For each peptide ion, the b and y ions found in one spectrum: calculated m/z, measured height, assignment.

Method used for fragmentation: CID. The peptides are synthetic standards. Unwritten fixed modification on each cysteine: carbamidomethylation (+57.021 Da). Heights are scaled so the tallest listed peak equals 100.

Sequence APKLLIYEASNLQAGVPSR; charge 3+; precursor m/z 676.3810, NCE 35
229.640	1	y4++
258.150	1	y5++
262.151	1	y2
262.184	1	b5++
297.192	1	b3
357.698	2	y7++
359.204	87	y3
400.257	1	b7++
410.276	1	b4
414.240	2	y8++
458.272	13	y4
464.779	2	b8++
471.262	1	y9++
500.297	4	b9++
514.778	3	y10++
515.294	52	y5
523.360	5	b5
543.813	3	b10++
550.296	2	y11++
586.331	45	y6
600.835	11	b11++
614.818	10	y12++
636.444	20	b6
657.377	32	b12++
696.349	7	y13++
714.389	45	y7
721.406	27	b13++
756.925	31	b14++
785.435	12	b15++
799.508	10	b7
809.433	3	y15++
827.473	31	y8
834.970	100	b16++
865.975	1	y16++
883.496	3	b17++
928.550	8	b8
941.516	9	y9
978.549	1	y18++
999.587	6	b9
1028.548	4	y10
1086.619	2	b10
1099.585	1	y11
1200.662	3	b11
1228.628	1	y12
1313.746	3	b12
1441.805	1	b13
1569.864	1	b15

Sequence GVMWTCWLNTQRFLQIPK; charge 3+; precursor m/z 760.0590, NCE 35
243.158	5	y4++
244.166	3	y2
288.138	6	b3
357.250	1	y3
373.234	1	y6++
451.285	2	y7++
474.217	8	b4
485.308	2	y4
515.314	3	y8++
565.838	7	y9++
575.265	5	b5
598.392	1	y5
622.859	22	y10++
679.401	10	y11++
735.295	4	b6
745.461	5	y6
767.358	1	b12++
772.441	10	y12++
852.456	36	y13++
897.434	2	b14++
901.562	1	y7
902.980	94	y14++
921.375	3	b7
961.464	4	b15++
996.020	100	y15++
1018.006	6	b16++
1029.620	1	y8
1034.459	5	b8
1061.540	57	y16++
1066.532	7	b17++
1111.074	1	y17++
1130.668	1	y9
1148.502	1	b9
1244.711	1	y10
1249.549	1	b10
1377.608	1	b11

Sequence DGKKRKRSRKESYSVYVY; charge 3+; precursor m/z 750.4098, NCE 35
281.150	9	y2
293.177	1	b5++
301.151	1	b3
357.224	1	b6++
429.246	1	b4
435.275	3	b7++
444.213	4	y3
478.791	1	b8++
543.281	1	y4
556.842	6	b9++
585.347	5	b5
620.889	20	b10++
630.313	4	y5
647.327	1	y10++
685.410	22	b11++
728.926	6	b12++
768.894	4	y12++
793.377	3	y6
810.458	5	b13++
832.941	9	y13++
853.974	3	b14++
869.543	2	b7
880.409	8	y7
903.508	26	b15++
910.992	5	y14++
956.575	2	b8
975.039	3	y15++
985.040	100	b16++
1009.451	1	y8
1034.574	40	b17++
1067.598	1	y17++
1112.676	1	b9
1137.546	3	y9
1240.771	1	b10
1293.647	1	y10
1380.679	3	y11

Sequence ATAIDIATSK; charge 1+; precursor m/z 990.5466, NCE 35
335.193	16	y3
357.213	3	b4
406.230	55	y4
472.240	24	b5
519.314	100	y5
585.324	27	b6
634.341	50	y6
656.361	27	b7
747.425	16	y7
757.409	17	b8
818.462	23	y8
844.441	19	b9
919.509	4	y9

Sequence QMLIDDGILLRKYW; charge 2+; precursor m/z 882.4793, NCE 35
260.106	1	b2
368.160	8	y2
373.190	8	b3
486.274	2	b4
496.255	8	y3
496.308	8	y7++
524.819	28	y8++
582.332	30	y9++
601.301	4	b5
639.846	7	y10++
652.357	20	y4
696.388	5	y11++
716.328	14	b6
752.930	10	y12++
765.441	16	y5
773.350	2	b7
780.434	20	b13++
818.450	5	y13++
878.525	2	y6
886.434	1	b8
991.609	4	y7
999.518	2	b9
1048.630	100	y8
1112.602	2	b10
1163.657	41	y9
1268.703	6	b11
1278.684	26	y10
1391.768	11	y11
1396.798	5	b12
1504.852	6	y12
1559.861	1	b13
1635.893	1	y13

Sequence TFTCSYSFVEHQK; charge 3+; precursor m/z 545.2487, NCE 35
206.619	3	y3++
249.123	100	b2
271.140	2	y4++
275.171	12	y2
320.674	12	y5++
350.171	9	b3
394.208	11	y6++
412.230	14	y3
437.725	13	y7++
510.202	3	b4
519.256	68	y8++
541.273	13	y4
597.234	1	b5
640.341	19	y5
642.788	95	y10++
680.287	9	b11++
744.317	9	b12++
760.297	1	b6
766.846	49	y12++
787.410	8	y6
847.329	1	b7
874.442	5	y7
994.398	1	b8
1037.505	1	y8
1093.466	1	b9
1124.537	3	y9
1222.509	1	b10
1359.567	1	b11

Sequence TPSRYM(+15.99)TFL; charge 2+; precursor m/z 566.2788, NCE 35
199.108	3	b2
279.170	15	y2
286.140	1	b3
303.156	1	b5++
376.673	4	b6++
380.218	5	y3
427.197	12	b7++
442.241	8	b4
467.229	1	y7++
500.731	100	b8++
515.755	18	y8++
527.253	3	y4
605.304	6	b5
690.317	5	y5
752.340	27	b6
846.418	2	y6
853.387	28	b7
933.450	9	y7
1000.456	11	b8
1030.503	1	y8

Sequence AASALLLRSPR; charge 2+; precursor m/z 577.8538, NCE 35
175.119	35	y1
230.114	13	b3
272.172	37	y2
301.151	11	b4
314.698	6	y5++
359.204	100	y3
371.240	17	y6++
414.235	34	b5
427.782	20	y7++
442.272	2	b9++
463.301	21	y8++
490.798	9	b10++
506.817	51	y9++
515.305	21	y4
527.319	20	b6
542.335	52	y10++
628.389	25	y5
640.403	12	b7
741.473	22	y6
796.504	67	b8
854.557	8	y7
883.536	43	b9
925.594	3	y8
980.589	23	b10
1012.626	3	y9

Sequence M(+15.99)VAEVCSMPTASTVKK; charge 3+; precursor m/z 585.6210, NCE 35
238.166	1	y4++
247.111	4	b2
275.208	1	y2
317.200	1	y6++
318.148	2	b3
374.276	1	y3
416.250	9	y8++
447.191	2	b4
475.324	1	y4
525.287	4	y10++
546.259	2	b5
562.356	3	y5
605.302	13	y11++
633.393	2	y6
654.836	12	y12++
706.290	1	b6
719.357	12	y13++
734.441	2	y7
754.876	100	y14++
793.322	4	b7
804.410	8	y15++
804.875	8	b15++
831.493	17	y8
924.362	2	b8
962.534	1	y9
1021.415	1	b9
1049.566	1	y10
1209.597	1	y11
1308.665	1	y12
1480.648	1	b14

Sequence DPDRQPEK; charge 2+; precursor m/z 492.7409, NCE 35
213.087	1	b2
251.137	1	y4++
276.155	1	y2
328.114	2	b3
329.188	2	y5++
355.167	1	b6++
373.208	1	y3
386.701	3	y6++
419.688	1	b7++
435.227	100	y7++
484.215	27	b4
501.267	1	y4
612.274	3	b5
657.368	4	y5
709.326	1	b6
772.395	1	y6
838.369	3	b7
869.448	1	y7

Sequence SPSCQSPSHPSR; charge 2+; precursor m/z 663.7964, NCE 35
262.151	3	y2
272.124	2	b3
359.204	100	y3
384.193	1	y7++
432.155	3	b4
448.223	2	y8++
496.263	23	y4
528.238	25	y9++
560.213	10	b5
571.754	95	y10++
576.741	2	b11++
583.295	9	y5
620.280	40	y11++
647.245	25	b6
680.347	87	y6
744.298	3	b7
767.379	68	y7
831.330	5	b8
895.438	21	y8
968.389	83	b9
1055.469	18	y9
1065.442	2	b10
1142.501	15	y10
1152.474	4	b11

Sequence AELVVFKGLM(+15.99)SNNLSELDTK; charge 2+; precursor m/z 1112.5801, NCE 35
314.171	2	b3
363.187	6	y3
413.239	17	b4
476.271	15	y4
512.308	18	b5
596.326	1	b11++
605.314	6	y5
634.295	2	y11++
653.347	1	b12++
659.376	18	b6
692.346	34	y6
710.369	4	b13++
719.348	1	y13++
766.911	9	b14++
783.396	12	y14++
787.471	11	b7
805.430	10	y7
810.427	5	b15++
844.493	16	b8
856.930	17	y15++
874.948	18	b16++
906.464	24	y16++
919.473	20	y8
931.490	6	b17++
955.998	9	y17++
957.577	38	b9
989.004	3	b18++
1012.540	36	y18++
1033.516	13	y9
1039.527	17	b19++
1104.612	7	b10
1120.548	19	y10
1191.644	12	b11
1267.583	32	y11
1305.687	6	b12
1380.667	11	y12
1419.730	16	b13
1437.689	100	y13
1532.814	19	b14
1565.784	27	y14
1619.846	5	b15
1712.852	17	y15
1748.889	10	b16
1811.921	10	y16
1861.973	10	b17
1910.989	1	y17
1977.000	43	b18